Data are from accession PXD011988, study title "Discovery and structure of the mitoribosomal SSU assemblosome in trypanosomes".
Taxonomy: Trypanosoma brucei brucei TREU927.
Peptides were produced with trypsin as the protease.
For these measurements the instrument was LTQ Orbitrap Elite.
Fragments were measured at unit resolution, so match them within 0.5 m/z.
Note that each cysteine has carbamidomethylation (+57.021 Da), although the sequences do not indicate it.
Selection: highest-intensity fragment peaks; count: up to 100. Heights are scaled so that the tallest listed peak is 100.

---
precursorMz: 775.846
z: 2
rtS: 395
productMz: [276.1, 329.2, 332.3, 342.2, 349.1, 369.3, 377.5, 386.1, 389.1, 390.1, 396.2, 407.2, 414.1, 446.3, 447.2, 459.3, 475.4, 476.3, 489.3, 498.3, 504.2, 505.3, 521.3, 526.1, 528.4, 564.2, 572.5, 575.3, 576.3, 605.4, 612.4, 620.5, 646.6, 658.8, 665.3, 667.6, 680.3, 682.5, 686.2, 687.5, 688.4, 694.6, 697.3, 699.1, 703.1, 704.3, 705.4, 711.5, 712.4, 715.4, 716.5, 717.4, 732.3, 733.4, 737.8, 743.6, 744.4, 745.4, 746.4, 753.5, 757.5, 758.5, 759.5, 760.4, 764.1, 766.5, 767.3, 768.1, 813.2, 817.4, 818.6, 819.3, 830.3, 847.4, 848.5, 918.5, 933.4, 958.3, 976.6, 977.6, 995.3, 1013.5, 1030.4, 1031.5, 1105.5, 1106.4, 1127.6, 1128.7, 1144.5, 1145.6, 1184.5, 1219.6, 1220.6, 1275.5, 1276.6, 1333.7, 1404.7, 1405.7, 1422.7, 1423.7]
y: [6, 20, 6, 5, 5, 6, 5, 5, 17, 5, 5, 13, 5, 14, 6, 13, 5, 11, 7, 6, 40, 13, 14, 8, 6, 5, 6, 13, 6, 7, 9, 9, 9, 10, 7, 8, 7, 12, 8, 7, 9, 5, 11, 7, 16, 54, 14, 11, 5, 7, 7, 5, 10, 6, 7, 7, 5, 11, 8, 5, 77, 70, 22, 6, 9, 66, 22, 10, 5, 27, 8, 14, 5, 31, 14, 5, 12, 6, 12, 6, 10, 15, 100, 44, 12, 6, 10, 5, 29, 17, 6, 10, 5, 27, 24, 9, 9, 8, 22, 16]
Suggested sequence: KFMNPNDEENNAK, almost certain
Mods: none
Chemical formula: C64H99N19O24S
Explained intensity: 53%
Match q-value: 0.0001
Source protein: RNA editing associated helicase 2 (REH2, Q581T1)
Residues: 2088-2100
Organism: Trypanosoma brucei
Observed mass: 1549.677 Da
Assignments: 332.3 y3 | 446.3 y4 | 575.3 y5 | 704.3 y6 | 819.3 y7 | 933.4 y8 | 1030.4 y9 | 1144.5 y10 | 1275.5 y11 | 1422.7 y12 | 276.1 b2 | 407.2 b3 | 521.3 b4 | 732.3 b6 | 847.4 b7 | 976.6 b8 | 1105.5 b9 | 1219.6 b10 | 1333.7 b11 | 1404.7 b12 | 389.1 b3-18 | 504.2 b4-17 | 715.4 b6-17 | 830.3 b7-17 | 766.5 p-18^2 | 505.3 b4-17+i | 576.3 y5+i | 705.4 y6+i | 733.4 b6+i | 848.5 b7+i | 977.6 b8+i | 1031.5 y9+i | 1106.4 b9+i | 1145.6 y10+i | 1220.6 b10+i | 1276.6 y11+i | 1405.7 b12+i | 1423.7 y12+i